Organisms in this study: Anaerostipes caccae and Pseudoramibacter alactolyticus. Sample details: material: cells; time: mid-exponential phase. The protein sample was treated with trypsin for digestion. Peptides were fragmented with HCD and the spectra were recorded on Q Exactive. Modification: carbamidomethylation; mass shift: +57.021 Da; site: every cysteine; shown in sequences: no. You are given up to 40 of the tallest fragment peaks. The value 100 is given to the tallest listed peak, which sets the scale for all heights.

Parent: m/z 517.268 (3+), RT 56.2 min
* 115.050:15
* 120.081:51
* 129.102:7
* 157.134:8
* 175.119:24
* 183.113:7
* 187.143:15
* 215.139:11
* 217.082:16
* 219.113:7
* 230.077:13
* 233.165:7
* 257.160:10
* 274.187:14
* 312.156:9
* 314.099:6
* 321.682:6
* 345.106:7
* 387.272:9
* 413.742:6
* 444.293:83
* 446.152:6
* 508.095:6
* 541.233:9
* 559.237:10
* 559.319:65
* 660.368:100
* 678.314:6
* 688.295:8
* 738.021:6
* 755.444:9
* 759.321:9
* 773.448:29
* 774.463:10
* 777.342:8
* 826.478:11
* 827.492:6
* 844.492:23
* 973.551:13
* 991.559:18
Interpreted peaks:
- y_1 +R, 175.119
- y_2 +V, 274.187
- y_3 +I, 387.272
- y_4 +G, 444.293
- y_5 +D, 559.319
- y_6 +T, 660.368
- y_7 +L, 773.448
- y_8 +A, 844.492
- y_9 +F, 991.559
- b_2 +GG, 115.050
- b_3 +D, 230.077
- b_4 +D, 345.106
- b_5 +T, 446.152
- b_6 +L, 559.237
- b_8 +FA, 777.342
- y_2-17, 257.160
- y_6-18^2+, 321.682
- y_7-18, 755.444
- y_8-18, 826.478
- y_8-18^2+, 413.742
- y_9-18, 973.551
- b_7-18, 688.295
- internal TL-28, 187.143
- internal TL, 215.139
- internal DT, 217.082
- internal FA, 219.113
- imm(F), 120.081
Top candidate: GGDDTLFALTDGIVR
Certainty: 0.99
PTMs: none
Formula: C67H108N18O24
Backbone bonds with an ion: 13 of 14
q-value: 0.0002
Observed mass: 1548.782 Da
Order not shown by the fragments: none